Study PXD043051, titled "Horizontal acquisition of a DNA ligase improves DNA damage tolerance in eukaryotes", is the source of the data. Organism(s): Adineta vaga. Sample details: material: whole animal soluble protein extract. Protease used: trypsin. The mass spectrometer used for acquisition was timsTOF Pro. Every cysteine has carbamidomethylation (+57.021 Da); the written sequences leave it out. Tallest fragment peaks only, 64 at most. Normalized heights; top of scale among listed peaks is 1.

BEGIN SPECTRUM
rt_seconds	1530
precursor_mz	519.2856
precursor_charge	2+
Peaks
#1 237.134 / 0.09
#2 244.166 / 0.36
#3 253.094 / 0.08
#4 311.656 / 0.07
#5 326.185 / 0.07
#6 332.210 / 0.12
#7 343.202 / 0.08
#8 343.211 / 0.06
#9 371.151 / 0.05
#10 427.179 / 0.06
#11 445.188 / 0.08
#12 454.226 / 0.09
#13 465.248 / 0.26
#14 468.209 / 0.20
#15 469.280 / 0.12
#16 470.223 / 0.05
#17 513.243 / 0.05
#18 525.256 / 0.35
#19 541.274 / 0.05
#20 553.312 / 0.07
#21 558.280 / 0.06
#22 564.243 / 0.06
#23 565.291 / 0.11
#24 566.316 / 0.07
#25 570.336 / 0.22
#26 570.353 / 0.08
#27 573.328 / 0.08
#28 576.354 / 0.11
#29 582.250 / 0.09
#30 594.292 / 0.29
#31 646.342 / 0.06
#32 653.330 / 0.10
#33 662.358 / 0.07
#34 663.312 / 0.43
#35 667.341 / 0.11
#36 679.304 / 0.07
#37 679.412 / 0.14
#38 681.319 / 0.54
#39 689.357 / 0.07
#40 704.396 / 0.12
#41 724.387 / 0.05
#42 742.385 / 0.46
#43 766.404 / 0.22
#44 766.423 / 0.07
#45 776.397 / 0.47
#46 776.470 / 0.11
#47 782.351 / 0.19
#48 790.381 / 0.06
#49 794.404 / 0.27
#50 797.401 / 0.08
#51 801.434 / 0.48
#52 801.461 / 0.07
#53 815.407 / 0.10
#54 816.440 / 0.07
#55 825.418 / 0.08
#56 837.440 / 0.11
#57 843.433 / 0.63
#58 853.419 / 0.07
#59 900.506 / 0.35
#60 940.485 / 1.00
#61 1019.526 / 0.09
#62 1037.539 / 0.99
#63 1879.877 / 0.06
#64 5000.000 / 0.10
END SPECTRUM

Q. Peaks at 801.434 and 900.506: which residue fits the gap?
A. For a gap of 99.072, the match is valine (V), with residue mass 99.068.

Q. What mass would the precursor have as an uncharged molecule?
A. Neutral mass: 1036.557 Da; formula: (m/z − 1.00728) × 2.

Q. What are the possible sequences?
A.
1. HVLDESLPK (very high)

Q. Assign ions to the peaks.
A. 237.134 b2+, 244.166 y2+, 332.210 b3-H2O+, 465.248 b4+, 573.328 y5+, 594.292 b5+, 653.330 a6+, 663.312 b6-H2O+, 681.319 b6+, 766.404 a7+, 776.397 b7-H2O+, 794.404 b7+, 801.434 y7+, 900.506 y8+